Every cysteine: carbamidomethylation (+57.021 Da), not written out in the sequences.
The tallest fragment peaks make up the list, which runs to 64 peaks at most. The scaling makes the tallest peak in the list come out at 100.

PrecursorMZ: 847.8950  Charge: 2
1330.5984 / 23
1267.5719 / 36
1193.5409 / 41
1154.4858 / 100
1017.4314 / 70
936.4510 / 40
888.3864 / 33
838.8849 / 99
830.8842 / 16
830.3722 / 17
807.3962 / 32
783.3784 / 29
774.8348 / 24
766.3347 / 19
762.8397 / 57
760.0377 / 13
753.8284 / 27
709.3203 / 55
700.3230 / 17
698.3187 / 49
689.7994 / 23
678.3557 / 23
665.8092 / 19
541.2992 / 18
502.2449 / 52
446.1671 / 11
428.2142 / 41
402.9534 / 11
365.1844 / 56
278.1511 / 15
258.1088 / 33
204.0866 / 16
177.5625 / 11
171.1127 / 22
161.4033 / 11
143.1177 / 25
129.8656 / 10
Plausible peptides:
#1 AVEQLHEEQEHSMK (confidence 99%)
PTMs: none; Formula: C70H111N21O26S; Calculated mass: 1693.7730 Da; Precursor error: +1.5 ppm; Share of listed intensity explained: 82%; Bonds covered: 10 of 13; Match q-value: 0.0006; Observed mass: 1693.775 Da
Marked peaks:
278.1511 → y2
365.1844 → y3
502.2449 → y4
888.3864 → y7
1017.4314 → y8
1154.4858 → y9
1267.5719 → y10
698.3187 → y11²⁺
762.8397 → y12²⁺
171.1127 → b2
428.2142 → b4
541.2992 → b5
678.3557 → b6
807.3962 → b7
1193.5409 → b10
1330.5984 → b11
665.8092 → b11²⁺
709.3203 → b12²⁺
774.8348 → b13²⁺
689.7994 → y11-NH3²⁺
753.8284 → y12-H2O²⁺
143.1177 → a2
838.8849 → parent-H2O²⁺
258.1088 → int. EQ

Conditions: The study's record names Caenorhabditis briggsae and Pristionchus pacificus. Digest: trypsin. The measurements used Q Exactive Plus as the mass spectrometer and HCD for fragmentation.